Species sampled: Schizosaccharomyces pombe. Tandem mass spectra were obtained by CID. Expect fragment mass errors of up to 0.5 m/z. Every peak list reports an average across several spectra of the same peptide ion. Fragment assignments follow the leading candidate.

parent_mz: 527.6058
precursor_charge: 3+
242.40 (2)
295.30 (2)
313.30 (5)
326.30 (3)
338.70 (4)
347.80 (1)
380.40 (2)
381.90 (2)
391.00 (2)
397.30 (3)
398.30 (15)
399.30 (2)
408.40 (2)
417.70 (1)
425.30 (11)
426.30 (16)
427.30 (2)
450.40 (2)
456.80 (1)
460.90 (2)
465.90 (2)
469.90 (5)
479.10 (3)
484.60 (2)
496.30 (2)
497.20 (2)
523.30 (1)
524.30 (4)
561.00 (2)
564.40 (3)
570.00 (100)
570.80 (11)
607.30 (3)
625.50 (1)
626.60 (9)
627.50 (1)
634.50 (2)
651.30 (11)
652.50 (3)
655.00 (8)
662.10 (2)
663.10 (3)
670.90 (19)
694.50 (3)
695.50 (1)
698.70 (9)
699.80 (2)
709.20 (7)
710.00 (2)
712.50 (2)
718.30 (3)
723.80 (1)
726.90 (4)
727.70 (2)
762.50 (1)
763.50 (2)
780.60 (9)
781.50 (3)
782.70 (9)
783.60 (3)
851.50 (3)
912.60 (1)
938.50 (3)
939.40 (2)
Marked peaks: 450.40 = y(3); 564.40 = y(4); 651.30 = y(5); 326.30 = y(5)^2; 780.60 = y(6); 851.50 = y(7); 938.50 = y(8); 469.90 = y(8)^2; 570.00 = y(10)^2; 626.60 = y(11)^2; 655.00 = y(12)^2; 698.70 = y(13)^2; 726.90 = y(14)^2; 425.30 = b(5)-18; 524.30 = b(6)-18; 426.30 = y(7)^2 or b(5)-17; 781.50 = y(6) 13C; 939.40 = y(8) 13C
Rank 1: QGSGIVTSAESNFRK, very high
Calculated mass: 1579.7954 Da
Share of listed intensity explained: 58%
Cleavages seen: 11 of 14
Source protein: Putative phosphoserine aminotransferase (SPAC1F12.07, Q10349)
Species: Schizosaccharomyces pombe
Residues whose order the peaks leave open: V6-T7, F13-K15